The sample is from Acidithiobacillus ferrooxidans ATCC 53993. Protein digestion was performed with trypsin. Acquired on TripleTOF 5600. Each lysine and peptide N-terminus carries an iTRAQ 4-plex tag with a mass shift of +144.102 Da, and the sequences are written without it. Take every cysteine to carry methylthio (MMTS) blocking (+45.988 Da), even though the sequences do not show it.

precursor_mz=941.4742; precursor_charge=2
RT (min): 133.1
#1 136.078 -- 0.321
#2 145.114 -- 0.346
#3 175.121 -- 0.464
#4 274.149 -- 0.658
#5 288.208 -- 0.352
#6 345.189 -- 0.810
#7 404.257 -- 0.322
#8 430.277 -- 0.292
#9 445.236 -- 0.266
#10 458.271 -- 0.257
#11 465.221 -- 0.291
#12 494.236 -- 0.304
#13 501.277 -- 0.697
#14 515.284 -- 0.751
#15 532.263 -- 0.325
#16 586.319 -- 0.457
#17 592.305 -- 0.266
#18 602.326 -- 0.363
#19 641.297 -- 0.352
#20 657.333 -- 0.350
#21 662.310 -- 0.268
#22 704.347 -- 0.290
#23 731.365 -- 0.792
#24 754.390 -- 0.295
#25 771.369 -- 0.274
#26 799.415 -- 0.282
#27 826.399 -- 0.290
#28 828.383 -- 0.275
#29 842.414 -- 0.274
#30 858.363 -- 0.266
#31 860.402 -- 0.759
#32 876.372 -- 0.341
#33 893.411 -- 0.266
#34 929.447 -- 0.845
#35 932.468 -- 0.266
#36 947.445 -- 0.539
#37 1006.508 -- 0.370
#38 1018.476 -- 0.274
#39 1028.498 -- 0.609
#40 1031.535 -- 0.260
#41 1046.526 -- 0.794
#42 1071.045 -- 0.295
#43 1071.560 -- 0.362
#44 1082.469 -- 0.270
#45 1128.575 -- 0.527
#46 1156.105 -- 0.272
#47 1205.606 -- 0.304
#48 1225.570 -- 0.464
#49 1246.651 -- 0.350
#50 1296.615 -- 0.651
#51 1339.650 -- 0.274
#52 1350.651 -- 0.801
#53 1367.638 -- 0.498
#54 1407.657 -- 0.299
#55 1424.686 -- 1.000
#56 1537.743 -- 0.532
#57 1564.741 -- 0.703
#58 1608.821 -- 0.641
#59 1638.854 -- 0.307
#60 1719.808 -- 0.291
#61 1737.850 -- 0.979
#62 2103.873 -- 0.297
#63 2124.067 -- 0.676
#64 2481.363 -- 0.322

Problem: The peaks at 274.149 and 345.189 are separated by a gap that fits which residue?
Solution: A residue mass of 71.037, that of alanine (A), matches the observed gap of 71.040.

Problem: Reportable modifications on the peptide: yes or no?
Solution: No, none to report.

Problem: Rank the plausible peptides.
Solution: EALGAAGNNWLFFGDR
Match probability: 99%

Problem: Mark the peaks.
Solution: 175.121 -> y1 | 274.149 -> b1 | 345.189 -> b2 | 430.277 -> a3 | 458.271 -> b3 | 494.236 -> y4 | 641.297 -> y5 | 754.390 -> y6 | 932.468 -> precursor-H2O++ | 1128.575 -> b10 | 1225.570 -> y10 | 1296.615 -> y11 | 1367.638 -> y12 | 1407.657 -> y13-NH3 | 1424.686 -> y13 | 1537.743 -> y14 | 1608.821 -> y15

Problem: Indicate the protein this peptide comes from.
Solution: Sulfite reductase [NADPH] flavoprotein alpha-component (DN052_11835, A0A2W1K3P6), residues 466 to 481 (shared; other genes: 1).